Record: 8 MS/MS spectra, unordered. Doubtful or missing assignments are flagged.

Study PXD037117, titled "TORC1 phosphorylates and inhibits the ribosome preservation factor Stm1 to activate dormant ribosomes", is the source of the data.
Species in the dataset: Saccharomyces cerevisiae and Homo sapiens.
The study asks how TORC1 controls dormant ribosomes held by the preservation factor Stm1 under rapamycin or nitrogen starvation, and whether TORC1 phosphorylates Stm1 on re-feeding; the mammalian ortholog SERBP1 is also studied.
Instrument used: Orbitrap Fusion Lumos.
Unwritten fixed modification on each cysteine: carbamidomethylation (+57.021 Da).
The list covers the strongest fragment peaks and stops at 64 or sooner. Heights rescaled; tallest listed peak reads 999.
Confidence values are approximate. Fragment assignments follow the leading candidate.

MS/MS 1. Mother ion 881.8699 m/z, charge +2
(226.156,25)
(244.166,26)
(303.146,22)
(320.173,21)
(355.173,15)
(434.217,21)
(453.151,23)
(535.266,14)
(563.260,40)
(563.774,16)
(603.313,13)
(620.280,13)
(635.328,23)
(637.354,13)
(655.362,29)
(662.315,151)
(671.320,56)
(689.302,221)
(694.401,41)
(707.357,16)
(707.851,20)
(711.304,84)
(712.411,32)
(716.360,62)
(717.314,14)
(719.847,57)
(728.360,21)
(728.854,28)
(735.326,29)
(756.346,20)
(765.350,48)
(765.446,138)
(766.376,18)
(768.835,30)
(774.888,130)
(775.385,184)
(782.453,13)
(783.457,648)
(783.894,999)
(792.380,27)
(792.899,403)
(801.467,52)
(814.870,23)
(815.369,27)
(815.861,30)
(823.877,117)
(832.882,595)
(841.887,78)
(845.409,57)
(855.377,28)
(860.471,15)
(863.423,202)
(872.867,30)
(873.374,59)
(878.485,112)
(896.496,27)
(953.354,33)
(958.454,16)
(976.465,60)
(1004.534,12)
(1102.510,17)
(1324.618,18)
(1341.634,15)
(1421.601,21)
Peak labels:
* 244.166 = y2 +PK
* 792.380 = y6
* 976.465 = y8 +PS
* 320.173 = b2 +YR
* 434.217 = b3 +N
* 563.260 = b4 +E
* 620.280 = b5 +G
* 226.156 = y2-H2O
* 694.401 = y6-H3PO4
* 878.485 = y8-H3PO4
* 958.454 = y8-H2O
* 1102.510 = y10-H3PO4
* 303.146 = b2-NH3
* 689.302 = b6-H3PO4
* 953.354 = b8-H2O
* 563.774 = b10-H3PO4²⁺
* 1421.601 = b12-H3PO4
* 711.304 = b12-H3PO4²⁺
* 535.266 = a4
* 832.882 = precursor-H3PO4²⁺
* 872.867 = precursor-H2O²⁺
* 873.374 = precursor-H2O²⁺ 13C
Ranked matches:
1. YRNEGS(ph)PSPRQS(ph)PK (prob. 98%)
Precursor error: +0.9 ppm; Share of listed intensity explained: 28%; Bond coverage: 7 of 13

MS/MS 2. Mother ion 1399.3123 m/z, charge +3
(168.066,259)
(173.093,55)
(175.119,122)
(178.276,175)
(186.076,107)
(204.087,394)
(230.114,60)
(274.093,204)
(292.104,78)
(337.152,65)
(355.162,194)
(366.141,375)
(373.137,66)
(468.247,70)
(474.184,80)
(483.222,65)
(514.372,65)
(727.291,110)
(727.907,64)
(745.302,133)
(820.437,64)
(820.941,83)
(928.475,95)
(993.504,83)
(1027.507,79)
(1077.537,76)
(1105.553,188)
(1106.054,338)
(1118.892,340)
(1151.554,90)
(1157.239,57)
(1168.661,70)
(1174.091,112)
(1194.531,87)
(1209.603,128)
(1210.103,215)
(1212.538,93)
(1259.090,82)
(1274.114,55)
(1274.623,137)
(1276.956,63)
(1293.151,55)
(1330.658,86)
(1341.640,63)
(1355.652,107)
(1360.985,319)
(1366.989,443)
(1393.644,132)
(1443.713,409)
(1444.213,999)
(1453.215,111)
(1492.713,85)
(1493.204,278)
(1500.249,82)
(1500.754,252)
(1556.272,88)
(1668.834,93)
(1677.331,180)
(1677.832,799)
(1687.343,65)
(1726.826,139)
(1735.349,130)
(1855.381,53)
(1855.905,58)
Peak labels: -
Ranked matches: no reliable match

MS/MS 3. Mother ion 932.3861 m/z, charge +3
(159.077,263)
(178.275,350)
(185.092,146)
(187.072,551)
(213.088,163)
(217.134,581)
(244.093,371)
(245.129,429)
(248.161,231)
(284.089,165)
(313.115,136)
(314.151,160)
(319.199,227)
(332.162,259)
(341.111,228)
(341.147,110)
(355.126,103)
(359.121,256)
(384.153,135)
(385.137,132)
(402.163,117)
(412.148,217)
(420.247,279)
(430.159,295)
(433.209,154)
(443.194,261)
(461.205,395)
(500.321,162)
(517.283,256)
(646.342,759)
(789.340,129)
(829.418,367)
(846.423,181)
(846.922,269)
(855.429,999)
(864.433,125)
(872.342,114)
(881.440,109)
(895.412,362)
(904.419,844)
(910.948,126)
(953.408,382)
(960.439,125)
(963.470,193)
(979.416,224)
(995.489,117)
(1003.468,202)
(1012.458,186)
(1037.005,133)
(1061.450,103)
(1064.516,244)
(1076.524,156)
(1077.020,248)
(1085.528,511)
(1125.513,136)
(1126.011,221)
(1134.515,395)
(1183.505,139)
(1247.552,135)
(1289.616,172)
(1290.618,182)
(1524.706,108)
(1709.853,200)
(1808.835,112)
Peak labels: -
Ranked matches: no confident match

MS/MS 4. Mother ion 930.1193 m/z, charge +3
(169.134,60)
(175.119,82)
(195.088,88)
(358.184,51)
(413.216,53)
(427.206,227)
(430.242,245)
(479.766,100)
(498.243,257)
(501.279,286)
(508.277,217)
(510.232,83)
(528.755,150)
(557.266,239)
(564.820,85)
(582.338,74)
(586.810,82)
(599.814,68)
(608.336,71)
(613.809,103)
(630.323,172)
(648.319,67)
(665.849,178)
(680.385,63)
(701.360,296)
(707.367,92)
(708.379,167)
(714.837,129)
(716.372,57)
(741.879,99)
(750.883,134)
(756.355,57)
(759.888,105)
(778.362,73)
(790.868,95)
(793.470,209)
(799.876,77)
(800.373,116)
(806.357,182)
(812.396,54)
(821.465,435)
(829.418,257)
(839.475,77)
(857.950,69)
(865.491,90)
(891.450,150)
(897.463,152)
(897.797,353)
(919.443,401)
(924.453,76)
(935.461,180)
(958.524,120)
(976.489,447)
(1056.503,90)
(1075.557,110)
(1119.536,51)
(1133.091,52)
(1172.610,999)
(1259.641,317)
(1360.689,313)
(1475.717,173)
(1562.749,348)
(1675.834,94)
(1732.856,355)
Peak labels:
* 175.119 = y1 +R
* 430.242 = y4 +PSA
* 501.279 = y5 +A
* 630.323 = y6 +E
* 701.360 = y7 +A
* 829.418 = y8 +Q
* 976.489 = y9 +F
* 1075.557 = y10 +V
* 1172.610 = y11 +P
* 586.810 = y11²⁺
* 1259.641 = y12 +S
* 1360.689 = y13 +T
* 1475.717 = y14 +D
* 1562.749 = y15 +S
* 1675.834 = y16 +L
* 1732.856 = y17 +G
* 935.461 = y18²⁺ +H
* 358.184 = b3 +RSN
* 806.357 = b7
* 919.443 = b8 +I
* 1056.503 = b9 +H
* 528.755 = b9²⁺
* 557.266 = b10²⁺ +G
* 613.809 = b11²⁺ +L
* 714.837 = b13²⁺ +SD
* 413.216 = y4-NH3
* 812.396 = y8-NH3
* 427.206 = b4-H3PO4
* 498.243 = b5-H3PO4
* 708.379 = b7-H3PO4
* 821.465 = b8-H3PO4
* 958.524 = b9-H3PO4
* 479.766 = b9-H3PO4²⁺
* 508.277 = b10-H3PO4²⁺
* 564.820 = b11-H3PO4²⁺
* 608.336 = b12-H3PO4²⁺
* 648.319 = b12-H2O²⁺
* 665.849 = b13-H3PO4²⁺
* 716.372 = b14-H3PO4²⁺
* 756.355 = b14-H2O²⁺
* 759.888 = b15-H3PO4²⁺
* 799.876 = b15-H2O²⁺
* 857.950 = b17-H3PO4²⁺
* 778.362 = a7
* 891.450 = a8
* 897.463 = precursor-H3PO4³⁺
* 924.453 = precursor-NH3³⁺
* 195.088 = int HG
* 800.373 = b15-H2O²⁺ 13C
* 897.797 = precursor-H3PO4³⁺ 13C
Ranked matches:
1. RSNS(ph)APLIHGLSDTSPVFQAEAPSAR (prob. 90%)
2. RS(ph)NSAPLIHGLSDTSPVFQAEAPSAR (prob. 10%)
Precursor error: +0.7 ppm; Share of listed intensity explained: 88%; Bond coverage: 18 of 25

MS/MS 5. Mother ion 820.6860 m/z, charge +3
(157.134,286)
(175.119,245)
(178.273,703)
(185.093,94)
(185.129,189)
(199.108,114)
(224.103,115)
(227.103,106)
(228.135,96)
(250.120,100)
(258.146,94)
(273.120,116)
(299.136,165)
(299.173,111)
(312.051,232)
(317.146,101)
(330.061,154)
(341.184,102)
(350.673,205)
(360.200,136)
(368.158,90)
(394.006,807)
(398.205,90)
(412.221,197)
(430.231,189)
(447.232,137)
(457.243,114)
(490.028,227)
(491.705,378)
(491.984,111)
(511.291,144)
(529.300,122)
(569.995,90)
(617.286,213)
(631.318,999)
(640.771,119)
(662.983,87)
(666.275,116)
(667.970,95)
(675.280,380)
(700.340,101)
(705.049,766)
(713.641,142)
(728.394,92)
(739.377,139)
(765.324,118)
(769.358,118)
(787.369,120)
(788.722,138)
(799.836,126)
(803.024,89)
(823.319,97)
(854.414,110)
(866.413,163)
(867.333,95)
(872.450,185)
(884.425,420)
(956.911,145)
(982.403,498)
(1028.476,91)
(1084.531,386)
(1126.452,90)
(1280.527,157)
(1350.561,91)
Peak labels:
* 175.119 = y1 +R
* 360.200 = y3 +GQ
* 447.232 = y4 +S
* 631.318 = y6 +PS
* 982.403 = y9 +PSS(ph)
* 491.705 = y9²⁺
* 1126.452 = y11 +GS
* 1280.527 = y13 +PG
* 640.771 = y13²⁺
* 823.319 = y16²⁺ +PTS(ph)
* 185.129 = b2 +AL
* 430.231 = b5 +SSA
* 529.300 = b6 +V
* 728.394 = b8 +QA
* 700.340 = y7-H3PO4
* 350.673 = y7-H3PO4²⁺
* 787.369 = y8-H3PO4
* 867.333 = y8-H2O
* 884.425 = y9-H3PO4
* 1028.476 = y11-H3PO4
* 675.280 = y14-H3PO4²⁺
* 341.184 = b4-H2O
* 412.221 = b5-H2O
* 511.291 = b6-H2O
* 157.134 = a2
* 185.093 = int SP
* 199.108 = int PT
* 228.135 = int VQ
* 258.146 = int SAV
* 273.120 = int SGQ
* 299.136 = int PGGS
* 299.173 = int AVQ
Ranked matches:
1. ALSSAVQASPTS(ph)PGGSPSS(ph)PSSGQR (prob. 90%)
2. ALSSAVQAS(ph)PTSPGGSPSS(ph)PSSGQR (prob. 5%)
Precursor error: -0.2 ppm; Share of listed intensity explained: 50%; Bond coverage: 12 of 24

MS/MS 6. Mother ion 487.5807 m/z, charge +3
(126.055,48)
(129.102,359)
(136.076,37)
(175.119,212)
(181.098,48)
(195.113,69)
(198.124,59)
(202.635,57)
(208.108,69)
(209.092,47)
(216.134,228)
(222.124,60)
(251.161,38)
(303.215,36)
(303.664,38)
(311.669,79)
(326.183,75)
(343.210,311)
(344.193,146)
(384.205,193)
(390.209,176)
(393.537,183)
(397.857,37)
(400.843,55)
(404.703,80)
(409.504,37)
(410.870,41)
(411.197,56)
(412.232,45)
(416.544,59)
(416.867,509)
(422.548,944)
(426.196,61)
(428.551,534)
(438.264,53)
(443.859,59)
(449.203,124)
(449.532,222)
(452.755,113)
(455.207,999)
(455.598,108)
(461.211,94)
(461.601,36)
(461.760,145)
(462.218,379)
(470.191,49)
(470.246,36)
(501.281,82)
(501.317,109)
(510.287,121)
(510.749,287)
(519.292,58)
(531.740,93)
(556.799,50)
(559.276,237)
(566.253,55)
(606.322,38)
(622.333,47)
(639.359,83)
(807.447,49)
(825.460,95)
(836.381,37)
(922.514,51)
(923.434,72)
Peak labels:
* 175.119 = y1 +R
* 303.215 = y2 +K
* 202.635 = y3²⁺ +T
* 501.317 = y4 +P
* 251.161 = y4²⁺
* 923.434 = y8
* 462.218 = y8²⁺
* 510.749 = y9²⁺ +P
* 559.276 = y10²⁺ +P
* 216.134 = b2 +SK
* 344.193 = b3 +Q
* 825.460 = y8-H3PO4
* 922.514 = y9-H3PO4
* 461.760 = y9-H3PO4²⁺
* 510.287 = y10-H3PO4²⁺
* 198.124 = b2-H2O
* 326.183 = b3-H2O
Ranked matches:
1. SKQPPPASS(ph)PTKR (prob. 65%)
2. SKQPPPAS(ph)SPTKR (prob. 35%)

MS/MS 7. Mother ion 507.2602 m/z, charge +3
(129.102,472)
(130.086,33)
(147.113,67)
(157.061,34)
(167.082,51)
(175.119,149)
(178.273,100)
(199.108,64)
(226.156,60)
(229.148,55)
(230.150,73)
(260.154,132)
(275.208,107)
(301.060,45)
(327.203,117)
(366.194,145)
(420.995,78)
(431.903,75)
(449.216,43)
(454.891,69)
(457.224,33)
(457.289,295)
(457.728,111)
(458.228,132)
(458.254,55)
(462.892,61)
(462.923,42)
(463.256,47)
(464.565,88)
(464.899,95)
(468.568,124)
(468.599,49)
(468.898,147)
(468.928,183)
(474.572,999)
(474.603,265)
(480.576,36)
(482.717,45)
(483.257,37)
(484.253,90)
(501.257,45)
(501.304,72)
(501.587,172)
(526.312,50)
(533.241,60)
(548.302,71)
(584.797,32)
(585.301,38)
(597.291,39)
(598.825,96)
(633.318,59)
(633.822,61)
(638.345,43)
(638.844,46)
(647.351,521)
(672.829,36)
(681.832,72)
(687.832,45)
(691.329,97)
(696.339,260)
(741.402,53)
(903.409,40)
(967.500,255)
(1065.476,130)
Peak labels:
* 175.119 = y1 +R
* 457.289 = y4 +PGK
* 229.148 = y4²⁺
* 1065.476 = y9
* 533.241 = y9²⁺
* 597.291 = y10²⁺ +K
* 696.339 = y12²⁺ +PT
* 464.565 = y12³⁺
* 226.156 = b2 +KP
* 327.203 = b3 +T
* 526.312 = y5-H3PO4
* 741.402 = y7-H3PO4
* 967.500 = y9-H3PO4
* 484.253 = y9-H3PO4²⁺
* 548.302 = y10-H3PO4²⁺
* 598.825 = y11-H3PO4²⁺
* 647.351 = y12-H3PO4²⁺
* 687.832 = y12-NH3²⁺
* 483.257 = b9-H3PO4²⁺
* 474.603 = precursor-H3PO4³⁺
* 501.257 = precursor-H2O³⁺
* 501.587 = precursor-NH3³⁺
* 464.899 = y12³⁺ 13C
Ranked matches:
1. KPTKPESQS(ph)PGKR (prob. 95%)
Precursor error: +2.1 ppm; Share of listed intensity explained: 42%; Bond coverage: 6 of 12

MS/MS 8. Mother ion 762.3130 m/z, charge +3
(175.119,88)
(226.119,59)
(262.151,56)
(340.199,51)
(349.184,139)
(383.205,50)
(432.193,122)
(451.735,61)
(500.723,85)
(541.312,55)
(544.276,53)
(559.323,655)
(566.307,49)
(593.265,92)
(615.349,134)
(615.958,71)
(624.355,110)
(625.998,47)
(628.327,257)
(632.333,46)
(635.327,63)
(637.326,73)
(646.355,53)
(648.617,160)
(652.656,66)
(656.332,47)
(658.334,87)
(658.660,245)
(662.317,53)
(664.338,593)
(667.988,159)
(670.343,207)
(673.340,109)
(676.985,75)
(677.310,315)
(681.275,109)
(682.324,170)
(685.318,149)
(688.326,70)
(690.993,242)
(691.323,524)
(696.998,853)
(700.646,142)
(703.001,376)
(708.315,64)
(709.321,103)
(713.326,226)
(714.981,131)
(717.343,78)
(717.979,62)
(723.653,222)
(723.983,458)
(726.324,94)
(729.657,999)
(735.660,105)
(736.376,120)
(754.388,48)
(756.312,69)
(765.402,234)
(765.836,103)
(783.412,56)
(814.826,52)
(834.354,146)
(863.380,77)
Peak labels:
* 175.119 = y1 +R
* 262.151 = y2 +S
* 349.184 = y3 +S
* 559.323 = y5 +PI
* 726.324 = y6 +S(ph)
* 863.380 = y7 +H
* 432.193 = y7²⁺
* 500.723 = y8²⁺ +H
* 593.265 = y10²⁺ +GQ
* 677.310 = y12²⁺ +PA
* 681.275 = y17³⁺
* 723.983 = y18³⁺ +K
* 541.312 = y5-H2O
* 708.315 = y6-H2O
* 765.402 = y7-H3PO4
* 383.205 = y7-H3PO4²⁺
* 451.735 = y8-H3PO4²⁺
* 544.276 = y10-H3PO4²⁺
* 226.119 = b2-H2O
* 566.307 = b5-H3PO4
* 834.354 = b7-H3PO4
* 814.826 = b14-H3PO4²⁺
* 729.657 = precursor-H3PO4³⁺
* 756.312 = precursor-H2O³⁺
Ranked matches:
1. DKPRS(ph)TS(ph)PAGQHHS(ph)PISSR (prob. 70%)
2. DKPRST(ph)S(ph)PAGQHHS(ph)PISSR (prob. 20%)
3. DKPRS(ph)T(ph)SPAGQHHS(ph)PISSR (prob. 10%)